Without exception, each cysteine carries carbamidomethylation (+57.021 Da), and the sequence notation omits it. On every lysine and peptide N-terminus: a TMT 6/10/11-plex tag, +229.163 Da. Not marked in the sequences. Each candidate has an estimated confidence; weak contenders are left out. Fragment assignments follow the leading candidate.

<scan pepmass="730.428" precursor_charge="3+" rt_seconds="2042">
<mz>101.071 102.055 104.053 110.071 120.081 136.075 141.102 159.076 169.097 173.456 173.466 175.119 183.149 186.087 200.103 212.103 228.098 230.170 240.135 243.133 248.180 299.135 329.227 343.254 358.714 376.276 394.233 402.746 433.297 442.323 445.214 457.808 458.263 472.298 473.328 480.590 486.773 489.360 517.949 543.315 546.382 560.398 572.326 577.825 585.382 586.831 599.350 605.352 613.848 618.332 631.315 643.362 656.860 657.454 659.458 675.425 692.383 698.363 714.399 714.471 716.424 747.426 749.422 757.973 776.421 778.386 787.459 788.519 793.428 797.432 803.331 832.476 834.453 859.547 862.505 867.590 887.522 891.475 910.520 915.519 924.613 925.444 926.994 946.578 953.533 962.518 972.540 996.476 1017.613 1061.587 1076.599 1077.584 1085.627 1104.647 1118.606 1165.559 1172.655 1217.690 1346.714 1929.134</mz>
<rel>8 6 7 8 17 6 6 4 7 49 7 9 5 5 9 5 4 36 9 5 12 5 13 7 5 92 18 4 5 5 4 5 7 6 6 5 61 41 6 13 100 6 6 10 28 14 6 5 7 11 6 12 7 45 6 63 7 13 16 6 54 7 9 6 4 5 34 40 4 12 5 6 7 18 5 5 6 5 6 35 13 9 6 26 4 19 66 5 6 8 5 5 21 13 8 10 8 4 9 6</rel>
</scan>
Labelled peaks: y1 (376.276), y2 (489.360), y3 (546.382), y4 (675.425), y6 (859.547), y7 (946.578), y8 (1017.613), y9 (1104.647), b2 (472.298), b3 (585.382), b4 (716.424), b5 (787.459), b6 (915.519), b7 (972.540), b8 (1085.627), b9 (1172.655), a6 (887.522), int(SA) (159.076), int(QG) (186.087), int(AQ) (200.103), int(LE) (243.133), imm Q (101.071), imm E (102.055), imm M (104.053), whole tag (230.170)
Top hit: ELLMAQGLSASALEGLK [0.98]
Theoretical neutral mass: 2188.2543 Da
Share of listed intensity explained: 49%
Backbone bonds with an ion: 14 of 16
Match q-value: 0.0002
Neutral mass: 2188.262 Da
Order not fixed by the main ion series: E1-L2, A12-L13

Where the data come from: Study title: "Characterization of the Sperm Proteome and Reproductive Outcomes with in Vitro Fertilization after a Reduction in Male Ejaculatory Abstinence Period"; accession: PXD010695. The sample was sourced from Homo sapiens. Conditions of this sample: material: sperm from semen; clinical group: normal. The peptides come from proteins digested with trypsin. Tandem mass spectra were obtained on Orbitrap Fusion by means of HCD fragmentation.